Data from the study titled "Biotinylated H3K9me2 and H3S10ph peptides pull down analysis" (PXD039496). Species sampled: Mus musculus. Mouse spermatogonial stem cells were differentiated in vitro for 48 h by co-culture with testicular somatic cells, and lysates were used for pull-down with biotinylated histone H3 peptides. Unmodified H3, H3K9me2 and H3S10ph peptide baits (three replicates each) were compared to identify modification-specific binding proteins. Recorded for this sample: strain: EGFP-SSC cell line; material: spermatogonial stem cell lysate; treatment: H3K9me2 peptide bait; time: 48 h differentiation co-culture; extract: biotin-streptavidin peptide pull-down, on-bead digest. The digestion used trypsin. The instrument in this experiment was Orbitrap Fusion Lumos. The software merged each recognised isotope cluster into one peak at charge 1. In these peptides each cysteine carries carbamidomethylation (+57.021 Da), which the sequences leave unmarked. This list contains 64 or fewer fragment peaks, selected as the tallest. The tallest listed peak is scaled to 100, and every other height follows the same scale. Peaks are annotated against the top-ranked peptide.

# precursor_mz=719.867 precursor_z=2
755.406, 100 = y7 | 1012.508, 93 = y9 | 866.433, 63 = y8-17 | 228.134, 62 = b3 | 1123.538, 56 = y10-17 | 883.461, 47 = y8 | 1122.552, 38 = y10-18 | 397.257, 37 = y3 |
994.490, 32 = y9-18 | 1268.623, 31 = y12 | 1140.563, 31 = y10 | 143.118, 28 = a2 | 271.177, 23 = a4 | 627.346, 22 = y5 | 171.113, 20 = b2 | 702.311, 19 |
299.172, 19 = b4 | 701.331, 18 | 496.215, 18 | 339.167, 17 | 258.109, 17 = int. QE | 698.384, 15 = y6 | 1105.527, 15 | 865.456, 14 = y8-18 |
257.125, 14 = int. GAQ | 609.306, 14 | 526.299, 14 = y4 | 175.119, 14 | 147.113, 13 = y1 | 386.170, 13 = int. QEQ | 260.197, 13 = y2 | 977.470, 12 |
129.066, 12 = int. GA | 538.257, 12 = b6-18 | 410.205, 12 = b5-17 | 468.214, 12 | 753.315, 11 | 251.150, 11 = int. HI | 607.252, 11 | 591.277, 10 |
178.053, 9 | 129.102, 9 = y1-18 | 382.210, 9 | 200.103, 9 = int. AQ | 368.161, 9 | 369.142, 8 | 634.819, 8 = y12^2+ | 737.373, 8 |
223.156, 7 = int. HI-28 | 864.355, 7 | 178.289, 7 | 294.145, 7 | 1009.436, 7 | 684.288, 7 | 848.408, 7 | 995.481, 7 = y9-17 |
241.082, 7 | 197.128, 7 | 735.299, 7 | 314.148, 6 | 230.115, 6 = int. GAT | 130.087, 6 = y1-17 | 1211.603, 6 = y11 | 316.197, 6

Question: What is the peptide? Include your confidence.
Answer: GLGAQEQGATEHIK [almost certain]